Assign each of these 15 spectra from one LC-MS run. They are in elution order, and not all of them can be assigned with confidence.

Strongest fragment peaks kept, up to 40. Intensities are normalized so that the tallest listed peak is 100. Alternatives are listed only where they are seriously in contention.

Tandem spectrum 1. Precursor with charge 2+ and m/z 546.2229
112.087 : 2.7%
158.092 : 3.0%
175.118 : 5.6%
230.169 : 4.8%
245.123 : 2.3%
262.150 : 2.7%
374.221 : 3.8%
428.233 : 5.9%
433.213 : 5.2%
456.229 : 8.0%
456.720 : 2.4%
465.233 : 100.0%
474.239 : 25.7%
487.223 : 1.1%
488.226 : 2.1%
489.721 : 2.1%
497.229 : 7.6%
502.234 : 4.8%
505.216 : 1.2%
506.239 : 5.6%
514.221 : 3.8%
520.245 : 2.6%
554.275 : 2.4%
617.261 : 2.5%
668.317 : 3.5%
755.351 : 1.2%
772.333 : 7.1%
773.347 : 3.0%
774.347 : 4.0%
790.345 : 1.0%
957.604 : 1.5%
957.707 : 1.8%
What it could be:
1. (+229.16)-M(+15.99)DS(+79.97)GNSR - 0.90
Modified residues: a TMT 6/10/11-plex tag on the N-terminus, oxidation on M1 and phosphorylation on S3
Theoretical neutral mass: 1090.4317 Da
Mass error: -0.4 ppm
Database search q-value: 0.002
Protein match: EF-hand domain-containing protein (CHLRE_16g652400v5, A0A2K3CSY2)
Precursor neutral mass: 1090.431 Da
Order not fixed by the main ion series: M1-S3, G4-N5
Peaks accounted for: 112.087: imm. R-NH3, 158.092: y1-NH3+, 175.118: y1+, 230.169: intact tag, 245.123: y2-NH3+, 262.150: y2+, 428.233: b2-CH4SO+, 433.213: y4+, 497.229: parent-H3PO4++, 502.234: y5-H3PO4+, 514.221: parent-CH4SO++, 617.261: y6-H3PO4+

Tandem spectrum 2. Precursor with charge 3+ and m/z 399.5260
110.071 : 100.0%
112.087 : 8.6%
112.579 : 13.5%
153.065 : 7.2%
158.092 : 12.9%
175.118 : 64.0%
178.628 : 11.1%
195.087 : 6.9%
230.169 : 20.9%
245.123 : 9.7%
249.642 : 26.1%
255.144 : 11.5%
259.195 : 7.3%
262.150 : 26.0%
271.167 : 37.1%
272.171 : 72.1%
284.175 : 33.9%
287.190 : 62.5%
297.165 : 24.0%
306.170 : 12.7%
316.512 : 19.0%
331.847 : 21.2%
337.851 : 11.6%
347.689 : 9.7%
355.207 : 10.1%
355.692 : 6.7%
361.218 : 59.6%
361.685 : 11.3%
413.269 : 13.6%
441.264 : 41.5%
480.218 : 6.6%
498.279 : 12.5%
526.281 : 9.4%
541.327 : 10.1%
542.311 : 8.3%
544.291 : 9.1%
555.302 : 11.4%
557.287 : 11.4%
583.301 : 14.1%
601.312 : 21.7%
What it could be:
1. (+229.16)-T(+79.97)SGSGHVSR - 0.40
2. (+229.16)-TS(+79.97)GSGHVSR - 0.30
3. (+229.16)-TSGS(+79.97)GHVSR - 0.25
Same sequence; the site is what is uncertain.
Protein match: Uncharacterized protein (CHLRE_06g289600v5, A0A2K3DQB5)
Precursor neutral mass: 1195.556 Da
Peaks accounted for for the first candidate: 110.071: imm. H, 112.087: imm. R-NH3, 158.092: y1-NH3+, 175.118: y1+, 230.169: intact tag, 245.123: y2-NH3+, 249.642: y4++, 262.150: y2+, 361.218: y3+, 498.279: y4+, 544.291: b4-H3PO4+, 555.302: y5+, 601.312: b5-H3PO4+

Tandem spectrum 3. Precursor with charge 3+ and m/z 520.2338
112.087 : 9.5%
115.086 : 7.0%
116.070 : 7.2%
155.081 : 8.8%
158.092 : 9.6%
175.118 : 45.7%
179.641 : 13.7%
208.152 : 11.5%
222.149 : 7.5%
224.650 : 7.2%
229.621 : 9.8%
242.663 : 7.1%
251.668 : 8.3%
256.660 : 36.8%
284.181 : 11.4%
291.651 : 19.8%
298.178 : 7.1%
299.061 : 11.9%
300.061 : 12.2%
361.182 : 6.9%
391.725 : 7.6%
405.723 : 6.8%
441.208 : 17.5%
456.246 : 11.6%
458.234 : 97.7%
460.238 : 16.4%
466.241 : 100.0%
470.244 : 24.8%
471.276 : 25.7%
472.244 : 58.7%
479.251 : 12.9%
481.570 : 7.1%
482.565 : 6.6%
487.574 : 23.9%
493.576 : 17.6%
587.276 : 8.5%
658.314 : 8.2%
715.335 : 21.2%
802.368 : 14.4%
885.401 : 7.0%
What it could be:
1. (+229.16)-RGS(+79.97)M(+15.99)SGAEPGER - 0.99
Modified residues: a TMT 6/10/11-plex tag on the N-terminus, phosphorylation on S3 and oxidation on M4
Theoretical neutral mass: 1557.6810 Da
Mass error: -0.9 ppm
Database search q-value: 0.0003
Protein match: Ion transport domain-containing protein (CHLRE_02g112200v5, A0A2K3E314)
Precursor neutral mass: 1557.680 Da
Order not fixed by the main ion series: R1-G2, S3-M4, G10-E11
Peaks accounted for: 112.087: imm. R-NH3, 155.081: internal-PG, 158.092: y1-NH3+, 175.118: y1+, 222.149: b2++, 229.621: y4++, 256.660: b3-H3PO4++, 361.182: y3+, 441.208: y4-NH3+, 458.234: y4+, 487.574: parent-H3PO4+++, 587.276: y5+, 658.314: y6+, 715.335: y7+, 802.368: y8+, 885.401: y9-CH4SO+

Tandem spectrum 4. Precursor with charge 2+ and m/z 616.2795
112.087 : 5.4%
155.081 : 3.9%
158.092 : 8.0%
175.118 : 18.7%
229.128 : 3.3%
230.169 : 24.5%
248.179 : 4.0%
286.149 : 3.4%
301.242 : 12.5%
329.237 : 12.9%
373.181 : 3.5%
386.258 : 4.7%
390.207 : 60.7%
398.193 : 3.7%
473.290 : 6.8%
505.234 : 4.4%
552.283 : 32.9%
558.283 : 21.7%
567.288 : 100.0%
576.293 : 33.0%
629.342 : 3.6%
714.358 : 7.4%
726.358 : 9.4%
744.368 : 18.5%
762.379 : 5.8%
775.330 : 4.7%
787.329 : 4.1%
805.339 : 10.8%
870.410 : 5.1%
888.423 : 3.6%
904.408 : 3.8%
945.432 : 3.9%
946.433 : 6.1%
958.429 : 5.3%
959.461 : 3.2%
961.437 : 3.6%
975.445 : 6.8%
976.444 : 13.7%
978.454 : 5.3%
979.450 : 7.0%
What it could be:
1. (+229.16)-VGSS(+79.97)SDSGAR - 0.60
2. (+229.16)-VGSSS(+79.97)DSGAR - 0.35
Same sequence; the site is what is uncertain.
Protein match: Protein kinase domain-containing protein (CHLRE_17g739250v5, A0A2K3CRL8)
Precursor neutral mass: 1230.544 Da
Peaks accounted for for the first candidate: 112.087: imm. R-NH3, 158.092: y1-NH3+, 175.118: y1+, 229.128: y2-NH3+, 230.169: intact tag, 286.149: y3-NH3+, 301.242: a1+, 329.237: b1+, 373.181: y4-NH3+, 386.258: b2+, 390.207: y4+, 473.290: b3+, 505.234: y5+, 567.288: parent-H3PO4++, 629.342: b5-H3PO4+, 744.368: b6-H3PO4+, 805.339: y9-H3PO4+, 888.423: b8-H3PO4+, 959.461: b9-H3PO4+

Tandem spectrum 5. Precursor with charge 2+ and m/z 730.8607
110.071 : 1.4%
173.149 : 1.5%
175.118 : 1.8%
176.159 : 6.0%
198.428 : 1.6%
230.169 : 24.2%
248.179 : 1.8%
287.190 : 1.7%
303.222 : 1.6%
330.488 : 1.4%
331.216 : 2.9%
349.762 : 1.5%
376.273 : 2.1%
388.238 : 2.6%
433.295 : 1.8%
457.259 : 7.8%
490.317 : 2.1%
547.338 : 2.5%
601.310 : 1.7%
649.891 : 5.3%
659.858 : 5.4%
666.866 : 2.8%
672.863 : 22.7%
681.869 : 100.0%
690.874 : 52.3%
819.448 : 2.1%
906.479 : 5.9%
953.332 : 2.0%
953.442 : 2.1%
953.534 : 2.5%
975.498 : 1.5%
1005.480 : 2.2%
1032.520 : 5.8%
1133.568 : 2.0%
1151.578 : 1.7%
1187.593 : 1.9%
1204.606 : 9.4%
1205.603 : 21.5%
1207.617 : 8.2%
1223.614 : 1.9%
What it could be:
1. (+229.16)-TGS(+79.97)SGGGTGGGK(+229.16) - 0.99
Modified residues: a TMT 6/10/11-plex tag on the N-terminus, phosphorylation on S3 and a TMT 6/10/11-plex tag on K12
Theoretical neutral mass: 1459.7074 Da
Mass error: -0.4 ppm
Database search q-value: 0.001
Protein match: F-box domain-containing protein (CHLRE_10g463250v5, A0A2K3DC18)
Precursor neutral mass: 1459.707 Da
Order not fixed by the main ion series: G5-T8
Peaks accounted for: 230.169: intact tag, 303.222: a1+, 331.216: b1+, 376.273: y1+, 388.238: b2+, 433.295: y2+, 457.259: b3-H3PO4+, 490.317: y3+, 547.338: y4+, 601.310: b5-H3PO4+, 681.869: parent-H3PO4++, 819.448: y8+, 906.479: y9+, 975.498: y10-H3PO4+, 1032.520: y11-H3PO4+

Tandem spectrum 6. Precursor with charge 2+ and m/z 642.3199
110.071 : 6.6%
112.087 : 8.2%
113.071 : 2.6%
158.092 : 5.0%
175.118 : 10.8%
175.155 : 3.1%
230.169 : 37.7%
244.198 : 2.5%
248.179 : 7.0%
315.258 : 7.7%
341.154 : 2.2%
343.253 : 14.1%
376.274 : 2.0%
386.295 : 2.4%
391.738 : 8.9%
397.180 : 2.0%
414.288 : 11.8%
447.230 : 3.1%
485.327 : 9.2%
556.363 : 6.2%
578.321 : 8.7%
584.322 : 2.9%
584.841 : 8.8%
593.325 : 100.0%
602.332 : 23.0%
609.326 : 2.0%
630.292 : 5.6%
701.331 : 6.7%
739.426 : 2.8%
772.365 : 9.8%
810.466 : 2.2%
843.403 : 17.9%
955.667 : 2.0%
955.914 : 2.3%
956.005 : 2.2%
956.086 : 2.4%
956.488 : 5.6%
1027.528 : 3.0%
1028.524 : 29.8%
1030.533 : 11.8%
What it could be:
1. (+229.16)-LAAAGGS(+79.97)AGGSR - 0.98
Modified residues: a TMT 6/10/11-plex tag on the N-terminus and phosphorylation on S7
Theoretical neutral mass: 1282.6234 Da
Mass error: +1.5 ppm
Protein match: F5/8 type C domain-containing protein (CHLRE_17g700700v5, A0A2K3CNX6)
Precursor neutral mass: 1282.625 Da
Order not fixed by the main ion series: G5-S7, A8-S11
Peaks accounted for: 112.087: imm. R-NH3, 158.092: y1-NH3+, 175.118: y1+, 230.169: intact tag, 315.258: a1+, 343.253: b1+, 386.295: a2+, 414.288: b2+, 447.230: y5+, 485.327: b3+, 556.363: b4+, 593.325: parent-H3PO4++, 630.292: y8-H3PO4+, 701.331: y9-H3PO4+, 739.426: b7-H3PO4+, 772.365: y10-H3PO4+, 810.466: b8-H3PO4+, 843.403: y11-H3PO4+

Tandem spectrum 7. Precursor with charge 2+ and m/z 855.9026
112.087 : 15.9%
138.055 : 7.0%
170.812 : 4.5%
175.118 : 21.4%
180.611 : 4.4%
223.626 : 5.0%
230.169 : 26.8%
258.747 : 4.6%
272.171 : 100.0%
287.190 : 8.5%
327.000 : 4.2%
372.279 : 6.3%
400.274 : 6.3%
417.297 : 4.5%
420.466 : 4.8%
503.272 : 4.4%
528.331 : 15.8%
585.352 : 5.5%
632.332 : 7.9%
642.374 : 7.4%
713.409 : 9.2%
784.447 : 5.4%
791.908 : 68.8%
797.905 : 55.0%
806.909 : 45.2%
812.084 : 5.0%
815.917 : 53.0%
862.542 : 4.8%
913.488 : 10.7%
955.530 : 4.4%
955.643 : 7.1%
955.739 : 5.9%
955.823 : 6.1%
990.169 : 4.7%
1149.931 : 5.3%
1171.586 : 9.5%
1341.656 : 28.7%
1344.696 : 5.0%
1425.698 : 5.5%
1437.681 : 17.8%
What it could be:
1. (+229.16)-GLQGGAAEGGGSST(+79.97)PR - 0.90
2. (+229.16)-GLQGGAAEGGGSS(+79.97)TPR - 0.10
Same sequence; the site is what is uncertain.
Modified residues: a TMT 6/10/11-plex tag on the N-terminus and phosphorylation on T14
Theoretical neutral mass: 1709.7937 Da
Mass error: -1.8 ppm
Protein match: Uncharacterized protein (CHLRE_02g147350v5, A0A2K3E3M4)
Precursor neutral mass: 1709.791 Da
Order not fixed by the main ion series: G9-S12, S13-T14
Peaks accounted for for the first candidate: 112.087: imm. R-NH3, 175.118: y1+, 230.169: intact tag, 272.171: y2+, 287.190: b1+, 372.279: a2+, 400.274: b2+, 528.331: b3+, 585.352: b4+, 642.374: b5+, 713.409: b6+, 784.447: b7+, 806.909: parent-H3PO4++, 913.488: b8+, 1171.586: b12+, 1341.656: b14-H3PO4+

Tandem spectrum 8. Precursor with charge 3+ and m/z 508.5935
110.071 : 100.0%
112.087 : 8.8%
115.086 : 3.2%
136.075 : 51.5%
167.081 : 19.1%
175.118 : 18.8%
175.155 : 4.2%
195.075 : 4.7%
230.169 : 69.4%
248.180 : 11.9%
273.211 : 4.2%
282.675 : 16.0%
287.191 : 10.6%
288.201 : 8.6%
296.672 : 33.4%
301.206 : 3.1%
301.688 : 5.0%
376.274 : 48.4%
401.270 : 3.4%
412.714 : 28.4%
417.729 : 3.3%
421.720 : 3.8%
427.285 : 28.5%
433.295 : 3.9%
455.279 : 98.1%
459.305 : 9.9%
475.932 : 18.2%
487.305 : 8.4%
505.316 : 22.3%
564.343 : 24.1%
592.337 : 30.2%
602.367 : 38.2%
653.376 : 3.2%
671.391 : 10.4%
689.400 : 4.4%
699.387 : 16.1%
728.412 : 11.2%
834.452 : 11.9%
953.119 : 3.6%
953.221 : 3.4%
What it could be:
1. (+229.16)-GPAHYS(+79.97)PEK(+229.16) - 0.99
Modified residues: a TMT 6/10/11-plex tag on the N-terminus, phosphorylation on S6 and a TMT 6/10/11-plex tag on K9
Theoretical neutral mass: 1522.7587 Da
Mass error: -0.0 ppm
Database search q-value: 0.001
Protein match: Uncharacterized protein (CHLRE_12g538050v5, A0A2K3D5A7)
Precursor neutral mass: 1522.759 Da
Order not fixed by the main ion series: P2-A3, Y5-S6
Peaks accounted for: 110.071: imm. H, 136.075: imm. Y, 230.169: intact tag, 287.191: b1+, 296.672: b4++, 301.688: y3++, 376.274: y1+, 412.714: b6-H3PO4++, 417.729: y5-H3PO4++, 427.285: a3+, 455.279: b3+, 475.932: parent-H3PO4+++, 487.305: y2-H2O+, 505.316: y2+, 564.343: a4+, 592.337: b4+, 602.367: y3+, 671.391: y4-H3PO4+, 834.452: y5-H3PO4+

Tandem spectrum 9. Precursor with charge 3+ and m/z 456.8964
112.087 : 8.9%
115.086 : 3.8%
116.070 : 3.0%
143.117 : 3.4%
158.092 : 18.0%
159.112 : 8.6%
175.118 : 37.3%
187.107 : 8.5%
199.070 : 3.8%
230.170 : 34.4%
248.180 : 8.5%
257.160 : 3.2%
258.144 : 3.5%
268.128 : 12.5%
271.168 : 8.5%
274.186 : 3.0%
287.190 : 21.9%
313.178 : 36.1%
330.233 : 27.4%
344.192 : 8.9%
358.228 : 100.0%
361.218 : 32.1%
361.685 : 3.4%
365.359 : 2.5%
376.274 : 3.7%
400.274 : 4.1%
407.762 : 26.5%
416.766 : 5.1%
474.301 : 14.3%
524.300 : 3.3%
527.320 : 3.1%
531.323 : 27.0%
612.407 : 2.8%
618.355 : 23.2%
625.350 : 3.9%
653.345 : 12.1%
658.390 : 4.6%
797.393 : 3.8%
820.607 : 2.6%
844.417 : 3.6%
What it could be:
1. (+229.16)-GAPS(+79.97)ESGLSVR - 0.98
Modified residues: a TMT 6/10/11-plex tag on the N-terminus and phosphorylation on S4
Theoretical neutral mass: 1367.6649 Da
Mass error: +1.8 ppm
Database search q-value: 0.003
Protein match: SAM domain-containing protein (CHLRE_01g004550v5, A0A2K3E531)
Precursor neutral mass: 1367.667 Da
Order not fixed by the main ion series: P3-E5
Peaks accounted for: 112.087: imm. R-NH3, 158.092: y1-NH3+, 159.112: internal-SV-CO, 175.118: y1+, 187.107: internal-SV, 230.170: intact tag, 257.160: y2-NH3+, 258.144: internal-SGL, 274.186: y2+, 287.190: b1+, 330.233: a2+, 344.192: y3-NH3+, 358.228: b2+, 361.218: y3+, 474.301: y4+, 524.300: b4-H3PO4+, 531.323: y5+, 618.355: y6+, 653.345: b5-H3PO4+, 797.393: b7-H3PO4+

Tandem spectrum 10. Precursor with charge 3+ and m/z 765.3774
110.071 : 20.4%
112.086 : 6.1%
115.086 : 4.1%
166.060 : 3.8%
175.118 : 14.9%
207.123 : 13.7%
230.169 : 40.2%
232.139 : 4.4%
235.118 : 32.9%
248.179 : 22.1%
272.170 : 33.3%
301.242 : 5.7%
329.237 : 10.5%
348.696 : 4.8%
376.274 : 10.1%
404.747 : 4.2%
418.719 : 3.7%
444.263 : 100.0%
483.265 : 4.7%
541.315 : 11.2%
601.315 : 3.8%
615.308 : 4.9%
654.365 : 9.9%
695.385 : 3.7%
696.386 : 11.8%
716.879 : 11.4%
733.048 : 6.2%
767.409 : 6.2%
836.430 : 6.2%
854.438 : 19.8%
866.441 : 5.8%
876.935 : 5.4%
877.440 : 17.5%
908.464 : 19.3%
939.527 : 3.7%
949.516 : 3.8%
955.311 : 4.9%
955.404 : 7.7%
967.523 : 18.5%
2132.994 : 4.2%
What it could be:
1. (+229.16)-VDPPESLPHSPDGAARS(+79.97)PR - 0.99
Modified residues: a TMT 6/10/11-plex tag on the N-terminus and phosphorylation on S17
Theoretical neutral mass: 2293.1055 Da
Mass error: +2.1 ppm
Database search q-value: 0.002
Protein match: EF-hand domain-containing protein (CHLRE_17g735750v5, A0A2K3CRD3)
Precursor neutral mass: 2293.110 Da
Order not fixed by the main ion series: P4-E5, P8-H9, S10-S17
Peaks accounted for: 110.071: imm. H, 112.086: imm. R-NH3, 175.118: y1+, 207.123: internal-PH-CO, 230.169: intact tag, 235.118: internal-PH, 272.170: y2+, 301.242: a1+, 329.237: b1+, 348.696: y7-H3PO4++, 444.263: b2+, 541.315: b3+, 601.315: b9++, 615.308: y12-H3PO4++, 696.386: y7-H3PO4+, 767.409: b5+, 836.430: b6-H2O+, 854.438: b6+, 876.935: y17-H3PO4++, 908.464: y9-H3PO4+, 939.527: a7+, 949.516: b7-H2O+, 967.523: b7+

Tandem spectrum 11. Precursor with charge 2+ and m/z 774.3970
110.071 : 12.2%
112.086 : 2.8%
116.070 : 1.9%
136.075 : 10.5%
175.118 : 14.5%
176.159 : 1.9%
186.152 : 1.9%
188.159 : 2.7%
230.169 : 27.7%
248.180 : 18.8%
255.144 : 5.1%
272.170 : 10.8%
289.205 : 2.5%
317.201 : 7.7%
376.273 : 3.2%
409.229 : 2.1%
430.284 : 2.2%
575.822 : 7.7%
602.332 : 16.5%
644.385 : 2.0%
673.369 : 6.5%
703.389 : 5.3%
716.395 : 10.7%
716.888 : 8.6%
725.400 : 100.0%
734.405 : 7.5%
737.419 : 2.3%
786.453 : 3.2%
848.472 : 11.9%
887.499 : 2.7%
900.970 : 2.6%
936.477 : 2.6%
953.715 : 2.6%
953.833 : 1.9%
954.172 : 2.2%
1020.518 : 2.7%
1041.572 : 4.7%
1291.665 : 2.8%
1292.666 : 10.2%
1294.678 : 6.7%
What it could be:
1. (+229.16)-SLGDALTAT(+79.97)HPR - 0.85
Modified residues: a TMT 6/10/11-plex tag on the N-terminus and phosphorylation on T9
Theoretical neutral mass: 1546.7708 Da
Mass error: +5.6 ppm
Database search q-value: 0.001
Protein match: Uncharacterized protein (CHLRE_02g095149v5, A0A2K3E1X6)
Precursor neutral mass: 1546.779 Da
Order not fixed by the main ion series: G3-D4, A8-T9
Peaks accounted for: 110.071: imm. H, 112.086: imm. R-NH3, 175.118: y1+, 230.169: intact tag, 255.144: y2-NH3+, 272.170: y2+, 289.205: a1+, 317.201: b1+, 409.229: y3+, 430.284: b2+, 602.332: b4+, 673.369: b5+, 725.400: parent-H3PO4++, 786.453: b6+, 848.472: y8-H3PO4+, 887.499: b7+, 1020.518: y10-H3PO4+, 1041.572: b9-H3PO4+

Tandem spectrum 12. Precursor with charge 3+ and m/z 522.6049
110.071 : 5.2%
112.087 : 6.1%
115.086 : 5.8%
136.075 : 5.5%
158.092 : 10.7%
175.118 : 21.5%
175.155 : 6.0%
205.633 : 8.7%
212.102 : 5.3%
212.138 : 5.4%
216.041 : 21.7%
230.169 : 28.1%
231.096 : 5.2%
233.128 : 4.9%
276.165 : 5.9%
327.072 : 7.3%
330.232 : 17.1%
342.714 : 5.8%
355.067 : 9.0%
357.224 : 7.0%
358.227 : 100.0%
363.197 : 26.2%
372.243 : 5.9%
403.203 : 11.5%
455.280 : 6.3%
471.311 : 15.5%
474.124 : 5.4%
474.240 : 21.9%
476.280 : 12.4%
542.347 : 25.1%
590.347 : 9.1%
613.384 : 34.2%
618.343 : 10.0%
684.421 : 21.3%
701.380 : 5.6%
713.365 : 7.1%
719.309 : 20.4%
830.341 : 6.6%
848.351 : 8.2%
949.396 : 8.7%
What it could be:
1. (+229.16)-AAVAAAAAS(+79.97)VAGGGGR - 0.99
Modified residues: a TMT 6/10/11-plex tag on the N-terminus and phosphorylation on S9
Theoretical neutral mass: 1564.7926 Da
Mass error: +0.2 ppm
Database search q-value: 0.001
Protein match: Uncharacterized protein (CHLRE_13g563006v5, A0A2K3CZ20)
Precursor neutral mass: 1564.793 Da
Order not fixed by the main ion series: A1-A2, A7-V10
Peaks accounted for: 112.087: imm. R-NH3, 158.092: y1-NH3+, 175.118: y1+, 230.169: intact tag, 372.243: b2+, 403.203: y5+, 471.311: b3+, 474.240: y6+, 542.347: b4+, 613.384: b5+, 684.421: b6+, 713.365: y9-H3PO4+

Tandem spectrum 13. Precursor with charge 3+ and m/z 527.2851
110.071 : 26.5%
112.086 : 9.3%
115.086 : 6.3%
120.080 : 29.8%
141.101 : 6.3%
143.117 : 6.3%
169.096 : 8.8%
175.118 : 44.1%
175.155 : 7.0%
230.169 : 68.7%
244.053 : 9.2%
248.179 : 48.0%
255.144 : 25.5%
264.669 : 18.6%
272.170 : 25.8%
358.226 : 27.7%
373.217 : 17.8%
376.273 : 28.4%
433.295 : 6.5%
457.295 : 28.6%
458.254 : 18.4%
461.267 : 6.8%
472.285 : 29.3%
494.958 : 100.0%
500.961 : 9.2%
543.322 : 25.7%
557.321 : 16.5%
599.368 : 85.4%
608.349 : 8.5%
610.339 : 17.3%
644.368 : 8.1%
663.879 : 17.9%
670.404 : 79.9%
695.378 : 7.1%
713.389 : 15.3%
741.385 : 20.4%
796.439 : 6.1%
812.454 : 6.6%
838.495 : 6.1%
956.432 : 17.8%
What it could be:
1. (+229.16)-QVAAAVS(+79.97)TAVTPR - 0.98
Modified residues: a TMT 6/10/11-plex tag on the N-terminus and phosphorylation on S7
Theoretical neutral mass: 1578.8334 Da
Mass error: +0.1 ppm
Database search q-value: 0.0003
Protein match: Uncharacterized protein (CHLRE_11g467580v5, A0A2K3D7D0)
Precursor neutral mass: 1578.833 Da
Order not fixed by the main ion series: V6-S7
Peaks accounted for: 112.086: imm. R-NH3, 175.118: y1+, 230.169: intact tag, 255.144: y2-NH3+, 272.170: y2+, 358.226: b1+, 373.217: y3+, 457.295: b2+, 472.285: y4+, 543.322: y5+, 599.368: b4+, 644.368: y6+, 670.404: b5+, 713.389: y7-H3PO4+, 812.454: y8-H3PO4+, 838.495: b7-H3PO4+

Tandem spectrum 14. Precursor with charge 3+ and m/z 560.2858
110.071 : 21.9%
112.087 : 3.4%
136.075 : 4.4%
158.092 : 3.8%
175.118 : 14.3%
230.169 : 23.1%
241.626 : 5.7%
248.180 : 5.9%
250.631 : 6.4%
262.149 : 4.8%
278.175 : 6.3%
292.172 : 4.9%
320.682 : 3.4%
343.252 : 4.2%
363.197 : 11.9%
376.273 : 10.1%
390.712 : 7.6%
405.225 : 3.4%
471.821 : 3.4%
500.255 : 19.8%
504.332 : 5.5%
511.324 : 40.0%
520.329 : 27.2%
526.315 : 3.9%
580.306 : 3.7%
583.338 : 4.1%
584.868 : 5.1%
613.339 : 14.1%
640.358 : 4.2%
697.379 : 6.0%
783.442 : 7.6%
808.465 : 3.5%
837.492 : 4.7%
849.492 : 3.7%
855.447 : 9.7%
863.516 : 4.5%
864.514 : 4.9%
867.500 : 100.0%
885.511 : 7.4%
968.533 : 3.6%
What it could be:
1. (+229.16)-LGGS(+79.97)GGGTGLLHTSR - 0.99
Modified residues: a TMT 6/10/11-plex tag on the N-terminus and phosphorylation on S4
Theoretical neutral mass: 1677.8402 Da
Mass error: -2.8 ppm
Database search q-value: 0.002
Protein match: Uncharacterized protein (CHLRE_11g468900v5, A0A2K3D867)
Precursor neutral mass: 1677.836 Da
Order not fixed by the main ion series: G2-T8, G9-L10
Peaks accounted for: 110.071: imm. H, 112.087: imm. R-NH3, 158.092: y1-NH3+, 175.118: y1+, 230.169: intact tag, 241.626: y4-H2O++, 250.631: y4++, 262.149: y2+, 343.252: b1+, 363.197: y3+, 500.255: y4+, 526.315: b4-H3PO4+, 583.338: b5-H3PO4+, 613.339: y5+, 640.358: b6-H3PO4+, 697.379: b7-H3PO4+, 783.442: y7+, 855.447: b9-H3PO4+, 968.533: b10-H3PO4+

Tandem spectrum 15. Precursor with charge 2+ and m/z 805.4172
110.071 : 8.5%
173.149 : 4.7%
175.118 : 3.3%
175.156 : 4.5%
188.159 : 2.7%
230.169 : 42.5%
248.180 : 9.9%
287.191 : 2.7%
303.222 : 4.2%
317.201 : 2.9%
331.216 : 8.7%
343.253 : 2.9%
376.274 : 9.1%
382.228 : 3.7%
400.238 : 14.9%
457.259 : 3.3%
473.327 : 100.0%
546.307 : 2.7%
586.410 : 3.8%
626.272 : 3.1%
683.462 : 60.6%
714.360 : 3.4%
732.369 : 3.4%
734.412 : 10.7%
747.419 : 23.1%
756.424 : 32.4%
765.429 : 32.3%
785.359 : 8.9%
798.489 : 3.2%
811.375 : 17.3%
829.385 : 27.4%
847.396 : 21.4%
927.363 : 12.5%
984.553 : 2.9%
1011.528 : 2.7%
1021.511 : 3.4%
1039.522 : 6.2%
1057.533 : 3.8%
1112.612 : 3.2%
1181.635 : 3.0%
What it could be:
1. (+229.16)-TS(+79.97)GAGEDPLPK(+229.16) - 0.99
Modified residues: a TMT 6/10/11-plex tag on the N-terminus, phosphorylation on S2 and a TMT 6/10/11-plex tag on K11
Theoretical neutral mass: 1608.8166 Da
Mass error: +2.0 ppm
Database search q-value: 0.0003
Protein match: WW domain-containing protein (CHLRE_10g421950v5, A0A2K3D995)
Precursor neutral mass: 1608.820 Da
Order not fixed by the main ion series: G3-A4, G5-E6
Peaks accounted for: 230.169: intact tag, 303.222: a1+, 331.216: b1+, 376.274: y1+, 400.238: b2-H3PO4+, 457.259: b3-H3PO4+, 473.327: y2+, 586.410: y3+, 626.272: b4+, 683.462: y4+, 714.360: b6-H3PO4+, 756.424: parent-H3PO4++, 798.489: y5+, 829.385: b7-H3PO4+, 927.363: b7+, 984.553: y7+, 1039.522: b9-H3PO4+, 1112.612: y9+, 1181.635: y10-H3PO4+

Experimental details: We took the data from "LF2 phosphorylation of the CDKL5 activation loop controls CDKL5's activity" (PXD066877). Taxon: Chlamydomonas reinhardtii. The study asks how the kinase CDKL5 (LF5) is activated by LF2 and how its loss changes cilia in Chlamydomonas. Purified flagella from wild type and lf5 mutant cells, along with CDKL5 mutant and rescued strains, were compared by TMT-labelled proteomics and phosphoproteomics. Each run holds a TMT mix of several strains. The sample: method: TMT 6-plex, Q Exactive Plus. Proteolysis: trypsin. The data were collected using HCD fragmentation.